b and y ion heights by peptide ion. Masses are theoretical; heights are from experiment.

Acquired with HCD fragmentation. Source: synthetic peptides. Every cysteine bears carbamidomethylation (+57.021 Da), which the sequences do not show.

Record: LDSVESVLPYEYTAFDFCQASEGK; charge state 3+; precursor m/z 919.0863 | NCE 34
1360.584 15 = y12
1259.536 43 = y11
1188.499 82 = y10
1041.431 70 = y9
926.404 42 = y8
779.335 47 = y7
730.362 11 = b7
631.293 11 = b6
619.305 21 = y6
544.261 8 = b5
491.246 44 = y5
420.209 53 = y4
415.219 13 = b4
390.171 100 = y7^2
333.177 16 = y3
316.150 43 = b3
229.118 39 = b2
204.134 58 = y2
147.113 21 = y1

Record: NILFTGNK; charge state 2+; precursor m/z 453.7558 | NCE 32
792.461 3 = y7
679.377 100 = y6
566.293 39 = y5
488.287 2 = b4
419.225 31 = y4
341.218 10 = b3
340.192 3 = y6^2
318.177 12 = y3
261.156 8 = y2
228.134 35 = b2
147.113 27 = y1

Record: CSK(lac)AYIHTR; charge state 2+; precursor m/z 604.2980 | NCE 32
1047.558 16 = y8
960.526 55 = y7
760.410 99 = y6
689.373 100 = y5
526.310 67 = y4
524.283 22 = y8^2
480.767 22 = y7^2
448.186 1 = b3
413.226 71 = y3
345.190 8 = y5^2
276.167 42 = y2
263.658 1 = y4^2
175.119 66 = y1

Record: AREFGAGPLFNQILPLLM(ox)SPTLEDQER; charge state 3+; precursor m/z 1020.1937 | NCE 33
1657.847 13 = y14
1544.762 90 = y13
1514.811 62 = b14
1447.710 5 = y12
1401.727 32 = b13
1334.626 25 = y11
1288.643 46 = b12
1221.542 51 = y10
1160.585 31 = b11
1074.506 94 = y9
1046.542 43 = b10
987.474 100 = y8
899.473 75 = b9
890.421 10 = y7
829.427 5 = y14^2
806.436 5 = b15^2
789.374 16 = y6
786.389 3 = b8
772.885 36 = y13^2
701.367 27 = b13^2
689.337 35 = b7
676.290 23 = y5
667.816 3 = y11^2
644.825 72 = b12^2
632.315 23 = b6
580.796 25 = b11^2
561.278 8 = b5
547.247 28 = y4
537.757 3 = y9^2
523.775 10 = b10^2
504.257 10 = b4
494.241 9 = y8^2
450.240 14 = b9^2
432.220 43 = y3
393.698 16 = b8^2
357.188 4 = b3
304.162 5 = y2
228.146 4 = b2
175.119 18 = y1

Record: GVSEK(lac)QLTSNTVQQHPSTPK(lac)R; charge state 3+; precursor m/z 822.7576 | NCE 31
1765.919 1 = y15
1652.835 2 = y14
1551.787 4 = y13
1464.755 1 = y12
1350.712 1 = y11
1249.665 8 = y10
1217.601 1 = b11
1155.588 5 = y19^2
1150.596 10 = y9
1116.553 1 = b10
1112.072 2 = y18^2
1047.551 20 = y17^2
1022.538 13 = y8
1002.510 1 = b9
947.492 31 = y16^2
915.478 2 = b8
894.479 23 = y7
883.463 55 = y15^2
855.426 2 = b15^2
826.921 79 = y14^2
776.397 43 = y13^2
757.420 100 = y6
732.881 17 = y12^2
701.346 3 = b6
675.860 9 = y11^2
660.367 8 = y5
625.336 4 = y10^2
575.802 11 = y9^2
573.336 8 = y4
573.288 10 = b5
558.780 3 = b10^2
511.773 1 = y8^2
472.288 21 = y3
447.743 1 = y7^2
379.214 4 = y6^2
375.235 1 = y2
373.172 6 = b4
287.171 1 = y4^2
244.129 11 = b3
175.119 17 = y1
157.097 30 = b2

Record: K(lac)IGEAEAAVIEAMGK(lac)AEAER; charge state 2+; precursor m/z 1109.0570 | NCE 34
1903.907 34 = y18
1846.885 11 = y17
1717.843 18 = y16
1646.805 22 = y15
1517.763 43 = y14
1446.726 54 = y13
1375.689 54 = y12
1276.620 85 = y11
1163.536 45 = y10
1034.494 48 = y9
963.456 32 = y8
832.416 33 = y7
775.394 12 = y6
582.272 10 = y10^2
504.241 11 = y4
500.271 14 = b4
375.199 22 = y3
371.229 22 = b3
314.207 46 = b2
175.119 100 = y1

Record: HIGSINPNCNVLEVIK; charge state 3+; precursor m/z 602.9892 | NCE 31
1448.695 2 = b13
1206.568 1 = b11
1107.500 9 = b10
1088.577 4 = y9
974.534 22 = y8
833.426 2 = b8
814.503 17 = y7
750.398 9 = y13^2
719.383 14 = b7
700.460 11 = y6
650.340 1 = y11^2
622.331 85 = b6
601.392 29 = y5
593.318 42 = y10^2
508.288 19 = b5
497.232 24 = b9^2
488.308 23 = y4
417.217 23 = b8^2
395.204 13 = b4
359.265 15 = y3
350.734 4 = y6^2
308.172 1 = b3
260.197 30 = y2
251.150 74 = b2
147.113 100 = y1

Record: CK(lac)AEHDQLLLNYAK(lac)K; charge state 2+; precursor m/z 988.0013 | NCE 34
1614.849 15 = y13
1543.812 15 = y12
1414.769 16 = y11
1277.710 17 = y10
921.540 15 = y7
808.456 25 = y6
695.372 27 = y5
581.329 42 = y4
418.266 42 = y3
347.229 100 = y2
147.113 19 = y1

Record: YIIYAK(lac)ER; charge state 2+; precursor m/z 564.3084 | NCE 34
964.546 8 = y7
851.462 100 = y6
738.378 74 = y5
575.315 32 = y4
504.278 8 = y3
426.235 1 = y6^2
390.239 3 = b3
369.693 1 = y5^2
304.162 2 = y2
288.161 1 = y4^2
277.155 35 = b2
175.119 18 = y1

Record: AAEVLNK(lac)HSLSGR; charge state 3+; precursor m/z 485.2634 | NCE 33
1083.591 19 = y9
970.506 42 = y8
856.464 24 = y7
691.873 4 = y12^2
656.354 100 = y11^2
656.347 100 = y6
591.833 33 = y10^2
542.299 69 = y9^2
519.289 69 = y5
485.757 51 = y8^2
432.257 14 = y4
428.735 23 = y7^2
371.193 4 = b4
328.677 13 = y6^2
319.172 21 = y3
272.124 25 = b3
232.140 7 = y2
175.119 12 = y1
143.081 52 = b2